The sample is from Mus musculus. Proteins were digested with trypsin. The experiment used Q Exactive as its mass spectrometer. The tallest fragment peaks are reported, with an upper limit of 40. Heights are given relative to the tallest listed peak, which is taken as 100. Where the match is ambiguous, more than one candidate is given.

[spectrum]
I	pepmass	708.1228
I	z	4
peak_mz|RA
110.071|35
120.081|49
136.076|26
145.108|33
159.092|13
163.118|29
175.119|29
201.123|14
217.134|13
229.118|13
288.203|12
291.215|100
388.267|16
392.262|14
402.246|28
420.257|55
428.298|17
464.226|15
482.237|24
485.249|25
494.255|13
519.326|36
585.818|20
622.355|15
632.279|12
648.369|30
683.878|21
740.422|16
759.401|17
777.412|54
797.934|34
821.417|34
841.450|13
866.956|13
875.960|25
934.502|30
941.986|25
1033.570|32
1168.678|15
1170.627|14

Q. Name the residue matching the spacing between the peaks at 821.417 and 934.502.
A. A difference of 113.085 is observed; it matches leucine or isoleucine (L/I), residue mass 113.084.

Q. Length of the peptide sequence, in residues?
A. Residue count: 23.

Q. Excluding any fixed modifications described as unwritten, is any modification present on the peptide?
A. Yes - an iTRAQ 4-plex tag on the N-terminus and an iTRAQ 4-plex tag on K23.

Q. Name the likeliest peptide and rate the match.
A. [iTRAQ4plex]-SYSPELIVHPVLDSSNAVEEVEK[iTRAQ4plex]
Certainty: 0.99

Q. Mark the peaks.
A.
  291.215 y1
  420.257 y2
  777.412 y5
  519.326 y3
  110.071 imm. H
  797.934 b13²⁺
  821.417 b6
  145.108 cleaved tag
  1033.570 b8
  934.502 b7
  648.369 y4
  402.246 y2-H2O
  136.076 imm. Y
  875.960 b15-H2O²⁺
  941.986 b16²⁺
  482.237 b3
  683.878 b11²⁺
  585.818 b9²⁺
  759.401 y5-H2O
  740.422 b12²⁺
  464.226 b3-H2O
  1170.627 b9
  201.123 int. LD-CO
  229.118 int. LD
  841.450 b14²⁺

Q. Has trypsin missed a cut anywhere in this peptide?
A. No, none.

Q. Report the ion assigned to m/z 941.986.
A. Ion b16²⁺ is the peak at m/z 941.986: the first 16 residues (SYSPELIVHPVLDSSN), charge 2+.

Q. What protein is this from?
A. ATP-dependent (S)-NAD(P)H-hydrate dehydratase (Naxd, Q9CZ42), residues 114 to 136.